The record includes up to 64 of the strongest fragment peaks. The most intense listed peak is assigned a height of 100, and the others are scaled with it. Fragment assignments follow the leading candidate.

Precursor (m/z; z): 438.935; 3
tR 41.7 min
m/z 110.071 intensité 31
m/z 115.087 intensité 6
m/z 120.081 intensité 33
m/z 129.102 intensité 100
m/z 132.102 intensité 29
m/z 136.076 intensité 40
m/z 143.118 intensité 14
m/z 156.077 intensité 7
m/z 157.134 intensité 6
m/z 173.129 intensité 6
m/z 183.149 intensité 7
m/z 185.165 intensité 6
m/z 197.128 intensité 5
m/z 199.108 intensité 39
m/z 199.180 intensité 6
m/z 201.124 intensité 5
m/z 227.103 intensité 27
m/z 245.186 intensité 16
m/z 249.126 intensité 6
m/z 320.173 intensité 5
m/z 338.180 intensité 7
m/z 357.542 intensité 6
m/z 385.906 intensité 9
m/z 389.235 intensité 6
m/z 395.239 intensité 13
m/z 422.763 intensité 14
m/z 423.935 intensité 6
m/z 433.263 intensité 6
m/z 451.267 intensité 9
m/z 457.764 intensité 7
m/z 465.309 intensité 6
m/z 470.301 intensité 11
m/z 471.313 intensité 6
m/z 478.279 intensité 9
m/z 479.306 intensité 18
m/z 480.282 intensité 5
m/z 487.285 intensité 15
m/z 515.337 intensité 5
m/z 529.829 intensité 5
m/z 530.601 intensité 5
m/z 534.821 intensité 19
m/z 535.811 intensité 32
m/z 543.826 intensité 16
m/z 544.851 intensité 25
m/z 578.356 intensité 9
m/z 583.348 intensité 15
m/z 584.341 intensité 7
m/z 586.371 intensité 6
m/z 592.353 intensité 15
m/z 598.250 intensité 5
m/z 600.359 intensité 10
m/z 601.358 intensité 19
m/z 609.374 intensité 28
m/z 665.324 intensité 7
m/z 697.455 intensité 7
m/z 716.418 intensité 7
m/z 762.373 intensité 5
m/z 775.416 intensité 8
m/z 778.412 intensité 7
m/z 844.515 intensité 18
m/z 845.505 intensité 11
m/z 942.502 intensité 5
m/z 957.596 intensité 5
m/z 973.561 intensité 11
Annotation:
y1 132.102
y2 245.186
y8++ 471.313
y9++ 544.851
y10++ 609.374
b2 227.103
b9++ 535.811
b10++ 592.353
y10-H2O++ 600.359
b10-H2O++ 583.348
a2 199.108
precursor-NH3+++ 433.263
F immonium 120.081
First choice: PEFAKRNVKLI - near certain
Modified residues: none | Formula: C61H103N17O15 | Calculated monoisotopic mass: 1313.7820 Da | Bonds covered: 5 of 10 | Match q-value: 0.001 | Protein's organism: Homo sapiens | Residues the ladder does not order: A4-K9

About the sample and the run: Species listed for the study: Escherichia coli and Homo sapiens. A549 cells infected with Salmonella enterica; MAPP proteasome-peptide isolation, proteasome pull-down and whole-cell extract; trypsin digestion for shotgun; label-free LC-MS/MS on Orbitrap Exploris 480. The sample: strain: A549; material: cells. Digestion protocol: none (no protease). Instrument: Orbitrap Exploris 480, HCD.